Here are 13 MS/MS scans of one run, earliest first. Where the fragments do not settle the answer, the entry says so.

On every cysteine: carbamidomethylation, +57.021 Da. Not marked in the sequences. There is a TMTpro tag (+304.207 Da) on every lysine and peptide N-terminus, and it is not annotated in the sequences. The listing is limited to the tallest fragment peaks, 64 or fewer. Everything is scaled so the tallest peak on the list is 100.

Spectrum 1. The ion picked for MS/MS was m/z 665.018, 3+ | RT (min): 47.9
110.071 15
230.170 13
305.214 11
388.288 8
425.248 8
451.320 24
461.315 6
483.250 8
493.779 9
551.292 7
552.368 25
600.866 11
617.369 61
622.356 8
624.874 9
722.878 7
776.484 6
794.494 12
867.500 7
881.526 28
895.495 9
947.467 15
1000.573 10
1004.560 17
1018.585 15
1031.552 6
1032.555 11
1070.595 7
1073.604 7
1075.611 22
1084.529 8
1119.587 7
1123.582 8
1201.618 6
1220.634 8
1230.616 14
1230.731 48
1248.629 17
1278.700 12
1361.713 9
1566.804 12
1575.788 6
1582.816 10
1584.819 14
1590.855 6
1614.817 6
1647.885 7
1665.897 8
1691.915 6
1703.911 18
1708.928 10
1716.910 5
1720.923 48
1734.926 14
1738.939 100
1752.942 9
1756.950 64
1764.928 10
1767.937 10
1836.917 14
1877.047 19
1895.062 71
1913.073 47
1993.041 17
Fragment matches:
451.32	y1 +K
552.37	y2 +T
794.49	y4 +EL
881.53	y5 +S
1018.59	y6 +H
1278.70	y8 +PY
461.32	b1 +R
776.48	y4-H2O
1000.57	y6-H2O
617.37	b3-H3PO4
551.29	b7-H3PO4++
1230.62	b8-H3PO4
722.88	b10-H3PO4++
1993.04	p
110.07	immonium H
305.21	whole tag
Assignment: RSS(ph)PYHSELTK (80%); else RS(ph)SPYHSELTK (15%)

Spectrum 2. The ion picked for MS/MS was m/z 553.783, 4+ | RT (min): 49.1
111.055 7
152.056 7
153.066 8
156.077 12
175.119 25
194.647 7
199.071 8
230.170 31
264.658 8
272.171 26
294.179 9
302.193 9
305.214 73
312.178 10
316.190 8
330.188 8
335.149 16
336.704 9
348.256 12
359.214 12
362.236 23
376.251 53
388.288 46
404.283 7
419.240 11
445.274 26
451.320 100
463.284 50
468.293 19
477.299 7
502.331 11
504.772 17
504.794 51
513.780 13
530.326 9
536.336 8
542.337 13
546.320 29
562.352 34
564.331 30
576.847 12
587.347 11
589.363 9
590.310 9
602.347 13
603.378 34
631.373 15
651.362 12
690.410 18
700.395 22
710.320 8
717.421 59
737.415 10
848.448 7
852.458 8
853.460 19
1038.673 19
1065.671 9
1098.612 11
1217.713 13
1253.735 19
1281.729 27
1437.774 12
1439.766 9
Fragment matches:
451.32	y1 +K
376.25	b1 +A
463.28	b2 +S
564.33	b3 +T
651.36	b4 +S
542.34	b5++ +K
562.35	y2-NH3
445.27	b2-H2O
546.32	b3-H2O
576.85	b6-H3PO4++
1281.73	b7-H3PO4
348.26	a1
536.34	a3
305.21	whole tag
Assignment: ASTSKS(ph)ES(ph)SQK (60%); else ASTSKS(ph)ESS(ph)QK (35%)

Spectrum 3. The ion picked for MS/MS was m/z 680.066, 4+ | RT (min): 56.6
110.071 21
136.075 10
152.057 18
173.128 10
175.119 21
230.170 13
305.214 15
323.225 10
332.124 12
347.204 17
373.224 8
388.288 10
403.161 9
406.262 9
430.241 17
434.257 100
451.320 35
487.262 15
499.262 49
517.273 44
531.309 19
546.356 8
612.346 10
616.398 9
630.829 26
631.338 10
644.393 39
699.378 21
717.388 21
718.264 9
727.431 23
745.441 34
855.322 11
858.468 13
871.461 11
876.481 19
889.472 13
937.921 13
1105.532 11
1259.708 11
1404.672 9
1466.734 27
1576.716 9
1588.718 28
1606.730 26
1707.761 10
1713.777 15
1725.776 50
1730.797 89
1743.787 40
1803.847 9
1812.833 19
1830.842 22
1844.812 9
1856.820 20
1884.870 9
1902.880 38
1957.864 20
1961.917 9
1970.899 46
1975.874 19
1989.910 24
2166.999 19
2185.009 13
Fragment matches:
175.12	y1 +R
347.20	y3 +AT
434.26	b1 +E
531.31	b2 +P
644.39	b3 +L
745.44	b4 +T
876.48	b5 +M
1730.80	b12
1902.88	b14 +TA
1989.91	b15 +S
430.24	y4-H3PO4
517.27	y5-H3PO4
717.39	y7-H3PO4
889.47	y9-H3PO4
1404.67	y13-H3PO4
1606.73	y15-H3PO4
1743.79	y16-H3PO4
937.92	y17-H3PO4++
1975.87	y18-H3PO4
727.43	b4-H2O
858.47	b5-H2O
1713.78	b12-NH3
1884.87	b14-H2O
406.26	a1
616.40	a3
1961.92	a15
110.07	immonium H
305.21	whole tag
Assignment: EPLTMHSDREDDTASIST(ph)ATR (85%); else EPLTMHSDREDDTASIS(ph)TATR (5%)
Explained intensity: 53%

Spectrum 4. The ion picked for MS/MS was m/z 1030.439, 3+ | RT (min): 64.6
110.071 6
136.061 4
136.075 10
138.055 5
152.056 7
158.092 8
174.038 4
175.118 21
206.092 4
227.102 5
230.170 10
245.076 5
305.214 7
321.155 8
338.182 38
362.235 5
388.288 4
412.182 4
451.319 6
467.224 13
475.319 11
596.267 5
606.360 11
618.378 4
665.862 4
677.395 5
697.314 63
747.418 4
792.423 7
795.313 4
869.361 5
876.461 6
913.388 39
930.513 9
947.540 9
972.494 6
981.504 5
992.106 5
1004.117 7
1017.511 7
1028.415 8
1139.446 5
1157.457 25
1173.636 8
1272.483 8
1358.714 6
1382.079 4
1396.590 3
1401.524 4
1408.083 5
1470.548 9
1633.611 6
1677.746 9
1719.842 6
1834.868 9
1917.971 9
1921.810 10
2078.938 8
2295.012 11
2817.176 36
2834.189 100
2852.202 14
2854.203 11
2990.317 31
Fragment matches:
175.12	y1 +R
338.18	y2 +Y
467.22	y3 +E
596.27	y4 +E
697.31	y5 +T
913.39	y7 +TD
1028.42	y8 +D
1157.46	y9 +E
1272.48	y10 +D
1401.52	y11 +E
362.24	b1 +G
475.32	b2 +L
606.36	b3 +M
677.40	b4 +A
947.54	b7 +GGR
1173.64	b9 +PE
1358.71	b11 +GQ
158.09	y1-NH3
321.16	y2-NH3
795.31	y6-NH3
1139.45	y9-H2O
1470.55	y12-H3PO4
1633.61	y13-H3PO4
930.51	b7-NH3
1719.84	b14-H3PO4
1834.87	b15-H3PO4
2078.94	b17-H3PO4
2295.01	b19-H3PO4
227.10	int. PE
245.08	int. ED
412.18	int. PEGQ
136.08	immonium Y
305.21	whole tag
Assignment: GLMAGGRPEGQYS(ph)EDEDTDTEEYR (99%)
Explained intensity: 54%

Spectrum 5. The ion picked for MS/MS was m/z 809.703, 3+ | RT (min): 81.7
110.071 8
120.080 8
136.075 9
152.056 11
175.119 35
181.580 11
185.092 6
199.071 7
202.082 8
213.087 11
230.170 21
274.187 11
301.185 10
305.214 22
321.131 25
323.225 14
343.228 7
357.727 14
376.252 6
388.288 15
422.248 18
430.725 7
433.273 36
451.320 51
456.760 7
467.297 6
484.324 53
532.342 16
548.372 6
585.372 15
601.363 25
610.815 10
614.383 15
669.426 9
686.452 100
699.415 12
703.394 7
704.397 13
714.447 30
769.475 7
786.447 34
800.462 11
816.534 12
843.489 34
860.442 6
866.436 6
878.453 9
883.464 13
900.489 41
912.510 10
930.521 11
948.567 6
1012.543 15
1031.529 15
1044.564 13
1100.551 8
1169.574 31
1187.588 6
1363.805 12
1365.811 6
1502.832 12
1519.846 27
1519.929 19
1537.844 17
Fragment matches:
175.12	y1 +R
274.19	y2 +V
484.32	y4 +PL
585.37	y5 +T
699.42	y6 +N
786.45	y7 +S
900.49	y8 +N
1031.53	y9 +M
433.27	b1 +Q
532.34	b2 +V
467.30	y4-NH3
883.46	y8-NH3
1100.55	y10-H3PO4
1187.59	y11-H3PO4
601.36	b3-H3PO4
714.45	b4-H3PO4
843.49	b5-H3PO4
930.52	b6-H3PO4
1044.56	b7-H3PO4
305.21	whole tag
Assignment: QVS(ph)LESNSS(ph)MNSNTPLVR (85%); else QVS(ph)LESNS(ph)SMNSNTPLVR (10%)
Explained intensity: 41%

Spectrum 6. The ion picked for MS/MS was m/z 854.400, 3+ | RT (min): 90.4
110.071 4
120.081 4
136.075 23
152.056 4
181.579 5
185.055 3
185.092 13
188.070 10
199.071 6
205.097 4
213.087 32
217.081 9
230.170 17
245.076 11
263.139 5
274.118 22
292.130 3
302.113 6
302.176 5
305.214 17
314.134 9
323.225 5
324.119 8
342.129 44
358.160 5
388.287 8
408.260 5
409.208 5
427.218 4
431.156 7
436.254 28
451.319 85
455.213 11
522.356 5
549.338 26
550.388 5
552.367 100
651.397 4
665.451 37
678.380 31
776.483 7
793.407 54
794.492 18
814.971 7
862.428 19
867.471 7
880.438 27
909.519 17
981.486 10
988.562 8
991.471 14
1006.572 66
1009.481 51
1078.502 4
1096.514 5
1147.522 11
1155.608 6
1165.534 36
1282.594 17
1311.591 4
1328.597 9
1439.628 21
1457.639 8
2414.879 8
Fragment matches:
451.32	y1 +K
552.37	y2 +T
665.45	y3 +L
794.49	y4 +E
909.52	y5 +D
1006.57	y6 +P
436.25	b1 +M
549.34	b2 +L
678.38	b3 +E
793.41	b4 +D
880.44	b5 +S
1009.48	b6 +E
1096.51	b7 +S
776.48	y4-H2O
988.56	y6-H2O
862.43	b5-H2O
991.47	b6-H2O
1078.50	b7-H2O
1165.53	b8-H3PO4
1328.60	b9-H3PO4
1457.64	b10-H3PO4
408.26	a1
981.49	a6
185.09	int. PD-CO
199.07	int. SE-H2O
213.09	int. PD
217.08	int. SE
245.08	int. ED
324.12	int. EPD-H2O
342.13	int. EPD
358.16	int. LED
455.21	int. PDEL
136.08	immonium Y
305.21	whole tag
Assignment: MLEDSESS(ph)YEPDELTK (95%)
Explained intensity: 79%; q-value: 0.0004

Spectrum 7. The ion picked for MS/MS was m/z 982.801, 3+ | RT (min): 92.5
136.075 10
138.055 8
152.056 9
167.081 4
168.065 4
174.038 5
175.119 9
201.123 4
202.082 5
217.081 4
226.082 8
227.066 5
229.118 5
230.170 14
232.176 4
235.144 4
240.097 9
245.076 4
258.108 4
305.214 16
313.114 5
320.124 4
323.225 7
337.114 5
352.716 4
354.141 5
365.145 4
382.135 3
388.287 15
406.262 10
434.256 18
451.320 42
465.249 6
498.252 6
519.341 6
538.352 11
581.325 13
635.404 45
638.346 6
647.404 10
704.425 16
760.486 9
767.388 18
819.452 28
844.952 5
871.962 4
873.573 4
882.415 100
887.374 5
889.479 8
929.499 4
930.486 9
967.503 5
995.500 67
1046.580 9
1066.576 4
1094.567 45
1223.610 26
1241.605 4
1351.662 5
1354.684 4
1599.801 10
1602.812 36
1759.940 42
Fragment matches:
451.32	y1 +K
538.35	y2 +S
635.40	y3 +P
434.26	b1 +E
581.33	b2 +F
638.35	b3 +G
767.39	b4 +E
882.42	b5 +D
995.50	b6 +L
1094.57	b7 +V
1223.61	b8 +E
1351.66	b9 +Q
704.43	y4-H3PO4
352.72	y4-H3PO4++
819.45	y5-H3PO4
1046.58	y7-H3PO4
406.26	a1
967.50	a6
1066.58	a7
201.12	int. DL-CO
202.08	int. NS
217.08	int. ED-CO
227.07	int. ED-H2O
229.12	int. DL
240.10	int. EQ-H2O
245.08	int. ED
258.11	int. EQ
136.08	immonium Y
305.21	whole tag
Assignment: EFGEDLVEQNSSYVQDS(ph)PSK (99%)
Explained intensity: 65%

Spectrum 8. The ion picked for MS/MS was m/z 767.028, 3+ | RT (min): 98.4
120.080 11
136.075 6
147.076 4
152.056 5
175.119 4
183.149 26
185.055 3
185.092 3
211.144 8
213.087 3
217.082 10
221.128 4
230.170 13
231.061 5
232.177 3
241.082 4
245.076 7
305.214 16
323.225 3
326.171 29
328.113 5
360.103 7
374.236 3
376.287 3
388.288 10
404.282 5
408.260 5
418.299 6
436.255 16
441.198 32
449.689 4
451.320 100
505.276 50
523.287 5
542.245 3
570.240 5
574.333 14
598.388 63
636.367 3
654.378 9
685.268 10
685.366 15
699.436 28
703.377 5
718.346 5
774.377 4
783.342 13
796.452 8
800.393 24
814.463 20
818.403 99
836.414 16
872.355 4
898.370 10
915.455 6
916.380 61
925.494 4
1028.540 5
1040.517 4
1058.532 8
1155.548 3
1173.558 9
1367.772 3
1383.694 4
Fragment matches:
451.32	y1 +K
598.39	y2 +F
699.44	y3 +T
814.46	y4 +D
1058.53	y6 +DE
1173.56	y7 +D
1383.69	y9 +PL
800.39	y11++ +TD
436.26	b1 +M
916.38	b5
796.45	y4-H2O
925.49	y5-H2O
1040.52	y6-H2O
1155.55	y7-H2O
505.28	b2-H3PO4
703.38	b4-H3PO4
783.34	b4-H2O
818.40	b5-H3PO4
898.37	b5-H2O
915.46	b6-H3PO4
1028.54	b7-H3PO4
408.26	a1
183.15	int. PL-CO
185.09	int. DP-CO
211.14	int. PL
213.09	int. DP
217.08	int. TD
231.06	int. DD
245.08	int. DE
326.17	int. DPL
360.10	int. DDE
441.20	int. DPLD
570.24	int. PLDDE
685.27	int. PLDDED
120.08	immonium F
305.21	whole tag
Assignment: MS(ph)PTDPLDDEDTFK (95%)
Explained intensity: 81%; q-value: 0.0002

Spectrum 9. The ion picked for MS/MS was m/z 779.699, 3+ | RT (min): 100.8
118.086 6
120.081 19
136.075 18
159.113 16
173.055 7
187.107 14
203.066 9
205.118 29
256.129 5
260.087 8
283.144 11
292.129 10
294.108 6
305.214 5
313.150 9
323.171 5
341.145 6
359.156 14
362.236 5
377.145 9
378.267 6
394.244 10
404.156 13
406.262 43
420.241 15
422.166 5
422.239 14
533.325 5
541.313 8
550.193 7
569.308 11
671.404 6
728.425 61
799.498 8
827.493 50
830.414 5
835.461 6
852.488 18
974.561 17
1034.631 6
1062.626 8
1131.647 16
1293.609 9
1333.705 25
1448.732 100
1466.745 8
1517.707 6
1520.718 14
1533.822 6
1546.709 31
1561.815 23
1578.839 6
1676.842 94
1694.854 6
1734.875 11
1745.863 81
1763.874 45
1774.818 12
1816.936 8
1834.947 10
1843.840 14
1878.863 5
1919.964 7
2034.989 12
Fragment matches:
118.09	y1 +V
205.12	y2 +S
420.24	b1 +D
533.33	b2 +L
852.49	b4 +YR
1062.63	b6 +PL
1546.71	b10
1774.82	b12 +LD
187.11	y2-H2O
359.16	y4-H2O
835.46	b4-NH3
1131.65	b7-H3PO4
1333.71	b9-H3PO4
1448.73	b10-H3PO4
1561.82	b11-H3PO4
1676.84	b12-H3PO4
1763.87	b13-H3PO4
1843.84	b13-H2O
1919.96	b15-H3PO4
2034.99	b16-H3PO4
1034.63	a6
173.06	int. GD
203.07	int. SD
260.09	int. GDS
136.08	immonium Y
305.21	whole tag
Assignment: DLYRPLS(ph)SDDLDSVGDSV (60%); else DLYRPLSS(ph)DDLDSVGDSV (40%)

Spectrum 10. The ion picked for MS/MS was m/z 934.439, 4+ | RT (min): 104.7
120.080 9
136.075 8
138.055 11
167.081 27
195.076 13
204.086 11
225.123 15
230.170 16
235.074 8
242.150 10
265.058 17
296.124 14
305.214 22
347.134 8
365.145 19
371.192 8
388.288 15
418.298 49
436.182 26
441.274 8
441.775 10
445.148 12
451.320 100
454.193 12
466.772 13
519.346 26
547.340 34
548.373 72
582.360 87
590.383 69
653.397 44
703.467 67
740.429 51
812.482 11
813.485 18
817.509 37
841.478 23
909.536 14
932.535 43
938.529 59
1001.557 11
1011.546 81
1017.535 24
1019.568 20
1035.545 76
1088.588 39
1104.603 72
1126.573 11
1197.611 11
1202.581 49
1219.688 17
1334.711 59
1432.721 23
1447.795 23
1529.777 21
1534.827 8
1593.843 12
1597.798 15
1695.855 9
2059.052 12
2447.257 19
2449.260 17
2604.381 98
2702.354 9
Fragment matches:
451.32	y1 +K
582.36	y2 +M
653.40	y3 +A
740.43	y4 +S
841.48	y5 +T
938.53	y6 +P
1202.58	y8 +PS(ph)
418.30	b1 +L
519.35	b2 +T
590.38	b3 +A
703.47	b4 +L
817.51	b5 +N
932.54	b6 +D
1019.57	b7 +S
1219.69	b9 +SL
1334.71	b10 +D
1447.80	b11 +L
1534.83	b12 +S
1104.60	y8-H3PO4
1001.56	b7-H2O
1088.59	b8-H2O
235.07	int. SM(ox)
265.06	int. PS(ph)
305.21	whole tag
Assignment: LTALNDSSLDLSM(ox)DSDNSM(ox)SVPS(ph)PTSAMK (99%)
Explained intensity: 54%; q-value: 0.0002

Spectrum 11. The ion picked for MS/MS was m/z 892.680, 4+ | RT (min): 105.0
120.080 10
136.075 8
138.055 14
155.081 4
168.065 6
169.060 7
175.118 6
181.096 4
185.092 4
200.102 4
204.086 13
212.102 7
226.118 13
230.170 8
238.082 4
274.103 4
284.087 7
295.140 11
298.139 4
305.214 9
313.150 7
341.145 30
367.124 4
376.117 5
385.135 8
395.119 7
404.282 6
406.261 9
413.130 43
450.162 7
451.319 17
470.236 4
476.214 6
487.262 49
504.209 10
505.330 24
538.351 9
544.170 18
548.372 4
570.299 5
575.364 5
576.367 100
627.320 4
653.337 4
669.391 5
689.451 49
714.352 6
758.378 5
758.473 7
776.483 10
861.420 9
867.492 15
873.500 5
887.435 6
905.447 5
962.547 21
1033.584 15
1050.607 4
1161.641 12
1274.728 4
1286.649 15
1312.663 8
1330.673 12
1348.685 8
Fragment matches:
175.12	y1 +R
487.26	y5
406.26	b1 +T
505.33	b2 +V
576.37	b3 +A
689.45	b4 +I
776.48	b5 +S
962.55	b7 +DA
1033.58	b8 +A
1161.64	b9 +Q
1274.73	b10 +L
470.24	y5-NH3
570.30	y6-H3PO4
758.38	y8-H3PO4
905.45	y9-H3PO4
1330.67	y14-H3PO4
758.47	b5-H2O
873.50	b6-H2O
548.37	a3
155.08	int. PG
200.10	int. AQ
212.10	int. PGG
226.12	int. PQ
274.10	int. SDA
313.15	int. TPGG
341.15	int. PQD
504.21	int. PQDY
120.08	immonium F
136.08	immonium Y
305.21	whole tag
Assignment: TVAISDAAQLPQDYCTTPGGTLFSTT(ph)PGGTR (85%); else TVAISDAAQLPQDYCTTPGGTLFS(ph)TTPGGTR (5%)
Explained intensity: 60%

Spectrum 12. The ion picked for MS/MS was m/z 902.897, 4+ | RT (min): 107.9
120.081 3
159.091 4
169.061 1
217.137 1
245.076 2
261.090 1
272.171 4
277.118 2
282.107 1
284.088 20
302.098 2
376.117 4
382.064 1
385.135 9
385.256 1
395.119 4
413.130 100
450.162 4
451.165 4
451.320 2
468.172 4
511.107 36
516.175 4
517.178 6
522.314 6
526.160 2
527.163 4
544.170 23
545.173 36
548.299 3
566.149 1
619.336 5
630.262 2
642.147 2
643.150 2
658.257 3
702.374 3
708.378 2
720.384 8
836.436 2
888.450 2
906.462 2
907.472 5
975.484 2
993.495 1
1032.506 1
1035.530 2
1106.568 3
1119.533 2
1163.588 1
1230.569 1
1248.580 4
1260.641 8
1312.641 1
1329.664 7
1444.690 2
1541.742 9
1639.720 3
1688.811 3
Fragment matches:
272.17	y2 +PR
385.26	y3 +L
522.31	y4 +H
708.38	y6 +AD
836.44	y7 +Q
907.47	y8 +A
1035.53	y9 +Q
1106.57	y10 +A
1163.59	y11 +G
1260.64	y12 +P
1639.72	y15 +PDS(ph)
548.30	b3 +GGE
619.34	b4 +A
720.38	b5 +T
906.46	b6 +W
993.50	b7 +S
1329.66	y13-H3PO4
1444.69	y14-H3PO4
1541.74	y15-H3PO4
1688.81	y16-H3PO4
702.37	b5-H2O
888.45	b6-H2O
975.48	b7-H2O
1032.51	b8-H2O
1119.53	b9-H3PO4
1248.58	b10-H3PO4
120.08	immonium F
159.09	immonium W
Assignment: GGEATWSGS(ph)EFEISFPDS(ph)PGAQAQADHLPR (70%); else GGEATWSGSEFEIS(ph)FPDS(ph)PGAQAQADHLPR (20%); else GGEATWS(ph)GSEFEISFPDS(ph)PGAQAQADHLPR (5%)

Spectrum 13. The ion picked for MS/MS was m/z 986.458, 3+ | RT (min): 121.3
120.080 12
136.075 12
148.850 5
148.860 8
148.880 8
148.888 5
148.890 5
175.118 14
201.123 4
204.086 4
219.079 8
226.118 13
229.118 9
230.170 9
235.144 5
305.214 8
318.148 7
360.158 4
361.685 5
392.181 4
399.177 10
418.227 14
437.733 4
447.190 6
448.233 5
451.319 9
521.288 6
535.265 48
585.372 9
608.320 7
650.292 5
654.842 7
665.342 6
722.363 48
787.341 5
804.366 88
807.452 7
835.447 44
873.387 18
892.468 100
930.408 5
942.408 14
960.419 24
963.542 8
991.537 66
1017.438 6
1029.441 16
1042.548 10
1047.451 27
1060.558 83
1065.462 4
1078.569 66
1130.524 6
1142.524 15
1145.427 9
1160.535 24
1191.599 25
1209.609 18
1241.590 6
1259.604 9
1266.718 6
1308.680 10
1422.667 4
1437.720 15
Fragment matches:
175.12	y1 +R
448.23	y3 +CL
535.27	y4 +S
650.29	y5 +D
804.37	y7 +PG
1145.43	y10 +SSS(ph)
521.29	b2 +SE
608.32	b3 +S
665.34	b4 +G
722.36	b5 +G
835.45	b6 +L
892.47	b7 +G
991.54	b8 +V
1078.57	b9 +S
1209.61	b10 +M
1308.68	b11 +V
1437.72	b12 +E
787.34	y7-NH3
873.39	y8-H3PO4
960.42	y9-H3PO4
1047.45	y10-H3PO4
1160.54	y11-H3PO4
1259.60	y12-H3PO4
1422.67	y13-H3PO4
1060.56	b9-H2O
1191.60	b10-H2O
807.45	a6
963.54	a8
201.12	int. LS
219.08	int. SM
229.12	int. VE
318.15	int. VSM
360.16	int. MVE
392.18	int. VEY
447.19	int. SMVE
136.08	immonium Y
305.21	whole tag
Assignment: SESGGLGVSMVEYVLSSS(ph)PGDSCLR (98%)
Explained intensity: 79%; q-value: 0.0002

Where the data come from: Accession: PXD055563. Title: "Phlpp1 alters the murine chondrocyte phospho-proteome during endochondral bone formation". Taxonomy: Mus musculus. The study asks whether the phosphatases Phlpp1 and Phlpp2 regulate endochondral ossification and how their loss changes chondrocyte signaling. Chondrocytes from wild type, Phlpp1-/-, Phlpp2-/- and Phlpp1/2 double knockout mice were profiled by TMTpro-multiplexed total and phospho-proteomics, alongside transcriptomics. Sample conditions: material: chondrocytes; extract: phosphopeptide enriched (Fe-NTA); fraction: 10. The proteins had been digested by trypsin. Spectrometer: Orbitrap Fusion Lumos.